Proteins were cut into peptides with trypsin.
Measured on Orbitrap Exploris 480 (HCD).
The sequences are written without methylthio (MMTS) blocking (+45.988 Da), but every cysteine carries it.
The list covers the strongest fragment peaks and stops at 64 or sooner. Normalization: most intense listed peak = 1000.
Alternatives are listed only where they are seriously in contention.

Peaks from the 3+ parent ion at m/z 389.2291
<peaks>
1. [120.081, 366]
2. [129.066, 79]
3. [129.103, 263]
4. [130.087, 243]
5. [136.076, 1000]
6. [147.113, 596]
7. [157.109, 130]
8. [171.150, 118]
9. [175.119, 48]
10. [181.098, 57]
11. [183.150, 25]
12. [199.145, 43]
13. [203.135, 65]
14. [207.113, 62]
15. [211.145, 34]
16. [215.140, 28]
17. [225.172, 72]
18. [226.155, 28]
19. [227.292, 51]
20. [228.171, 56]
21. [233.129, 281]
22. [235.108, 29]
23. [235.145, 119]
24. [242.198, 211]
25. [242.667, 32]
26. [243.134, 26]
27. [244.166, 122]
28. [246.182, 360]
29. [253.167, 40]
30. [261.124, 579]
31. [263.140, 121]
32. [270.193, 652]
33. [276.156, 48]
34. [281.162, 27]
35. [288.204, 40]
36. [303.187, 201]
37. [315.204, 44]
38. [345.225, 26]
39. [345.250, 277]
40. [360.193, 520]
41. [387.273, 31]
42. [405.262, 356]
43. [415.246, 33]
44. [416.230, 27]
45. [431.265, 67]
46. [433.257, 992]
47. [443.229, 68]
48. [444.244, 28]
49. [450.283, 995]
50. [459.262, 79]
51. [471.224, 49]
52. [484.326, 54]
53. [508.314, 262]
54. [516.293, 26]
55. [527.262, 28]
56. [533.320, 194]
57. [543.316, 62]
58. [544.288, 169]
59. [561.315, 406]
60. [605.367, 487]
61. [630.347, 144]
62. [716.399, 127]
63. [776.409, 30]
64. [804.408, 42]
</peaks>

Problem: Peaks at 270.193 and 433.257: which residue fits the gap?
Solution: Taking the difference yields 163.064, in agreement with tyrosine (Y), residue mass 163.063.

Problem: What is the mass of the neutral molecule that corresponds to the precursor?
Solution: 1164.665 Da, the result of (m/z minus 1.00728) times 3.

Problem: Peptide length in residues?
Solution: Length: 9 residues.

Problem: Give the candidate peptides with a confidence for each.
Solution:
  RLYQPYVVK (99%)

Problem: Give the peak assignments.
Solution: [(129.103, "y1-H2O+"), (130.087, "y1-NH3+"), (136.076, "Imm-Y"), (147.113, "y1+"), (171.150, "int(VV-CO)"), (199.145, "int(VV)"), (228.171, "y2-H2O+"), (233.129, "int(PY-CO)"), (235.145, "int(YV-CO)"), (242.198, "a2+"), (246.182, "y2+"), (253.167, "b2-NH3+"), (261.124, "int(PY)"), (263.140, "int(YV)"), (270.193, "b2+"), (281.162, "b4++"), (303.187, "y5++"), (345.250, "y3+"), (360.193, "int(PYV)"), (405.262, "a3+"), (415.246, "b3-H2O+"), (416.230, "b3-NH3+"), (433.257, "b3+"), (459.262, "int(PYVV)"), (508.314, "y4+"), (533.320, "a4+"), (544.288, "b4-NH3+"), (561.315, "b4+"), (605.367, "y5+"), (716.399, "y6-NH3+"), (804.408, "b6-NH3+")]

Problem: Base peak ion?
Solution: m/z 136.076 is assigned as Imm-Y, that is, the immonium ion of tyrosine.

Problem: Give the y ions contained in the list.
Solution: y1, y2, y3, y4 and y5.

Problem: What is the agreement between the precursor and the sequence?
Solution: The calculated m/z is 389.2291, so the error is 0.0 ppm.